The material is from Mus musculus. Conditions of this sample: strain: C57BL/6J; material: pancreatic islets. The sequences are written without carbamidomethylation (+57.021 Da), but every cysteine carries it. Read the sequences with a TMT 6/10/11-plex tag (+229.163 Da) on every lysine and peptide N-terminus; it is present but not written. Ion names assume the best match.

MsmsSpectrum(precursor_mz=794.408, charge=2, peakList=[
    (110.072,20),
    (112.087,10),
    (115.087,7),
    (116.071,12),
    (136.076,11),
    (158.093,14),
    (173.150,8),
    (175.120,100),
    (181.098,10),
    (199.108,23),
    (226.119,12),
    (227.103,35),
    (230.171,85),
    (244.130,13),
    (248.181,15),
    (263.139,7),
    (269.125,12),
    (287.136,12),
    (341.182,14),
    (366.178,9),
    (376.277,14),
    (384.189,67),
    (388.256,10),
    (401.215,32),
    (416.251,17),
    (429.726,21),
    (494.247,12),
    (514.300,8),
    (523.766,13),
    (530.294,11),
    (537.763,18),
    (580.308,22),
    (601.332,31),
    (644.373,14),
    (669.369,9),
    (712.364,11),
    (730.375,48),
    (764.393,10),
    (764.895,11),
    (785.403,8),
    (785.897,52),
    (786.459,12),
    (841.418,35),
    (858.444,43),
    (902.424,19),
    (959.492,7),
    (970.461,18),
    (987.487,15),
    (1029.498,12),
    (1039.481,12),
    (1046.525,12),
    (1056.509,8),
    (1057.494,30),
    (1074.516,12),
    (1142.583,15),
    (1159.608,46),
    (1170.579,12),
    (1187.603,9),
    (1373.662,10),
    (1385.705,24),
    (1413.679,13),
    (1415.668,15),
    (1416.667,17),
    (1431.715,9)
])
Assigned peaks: 112.087 -> immonium R-NH3; 158.093 -> y1-NH3; 175.120 -> y1; 199.108 -> int. PE-CO; 227.103 -> int. PE; 230.171 -> intact tag; 287.136 -> y2-NH3; 384.189 -> y3-NH3; 388.256 -> a1; 401.215 -> y3; 416.251 -> b1; 429.726 -> b5^2; 494.247 -> b6^2; 514.300 -> y4; 530.294 -> b2; 537.763 -> b7^2; 601.332 -> y5; 669.369 -> b3-NH3; 712.364 -> y6-H2O; 730.375 -> y6; 785.403 -> precursor-H2O^2; 785.897 -> precursor-NH3^2; 841.418 -> b5-NH3; 858.444 -> b5; 902.424 -> y8; 959.492 -> a6; 970.461 -> b6-NH3; 987.487 -> b6; 1046.525 -> a7; 1056.509 -> b7-H2O; 1057.494 -> b7-NH3; 1074.516 -> b7; 1159.608 -> a8; 1170.579 -> b8-NH3; 1187.603 -> b8
Ranking:
  WNRGN(deam)ESLPER 0.99
Modifications: deamidation on N5 | Share of listed intensity explained: 71% | Cleavages seen: 8 of 10 | Source protein: Cell adhesion molecule 4 (Cadm4, Q8R464) | Organism: Mus musculus | Observed mass: 1586.801 Da | Residues whose order the peaks leave open: G4-N5, P9-E10